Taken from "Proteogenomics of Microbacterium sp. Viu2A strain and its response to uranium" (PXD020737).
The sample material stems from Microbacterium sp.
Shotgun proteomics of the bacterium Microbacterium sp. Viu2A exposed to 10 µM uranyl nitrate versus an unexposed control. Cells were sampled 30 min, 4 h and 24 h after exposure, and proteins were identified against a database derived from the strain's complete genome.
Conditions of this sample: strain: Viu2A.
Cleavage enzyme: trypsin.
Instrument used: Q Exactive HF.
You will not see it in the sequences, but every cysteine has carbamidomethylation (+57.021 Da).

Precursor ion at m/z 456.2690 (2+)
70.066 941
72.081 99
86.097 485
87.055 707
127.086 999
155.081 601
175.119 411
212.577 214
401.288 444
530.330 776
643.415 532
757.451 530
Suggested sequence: GPNLELLR
Probability: 0.70
Alternatives: GPNIELLR (0.25)
Leucine and isoleucine cannot be told apart here.
Precursor neutral mass: 910.523 Da
Assigned peaks, taking the likeliest candidate:
m/z 175.119: y1
m/z 401.288: y3
m/z 530.330: y4
m/z 643.415: y5
m/z 757.451: y6
m/z 155.081: b2
m/z 127.086: a2
m/z 70.066: P immonium
m/z 86.097: L/I immonium
m/z 87.055: N immonium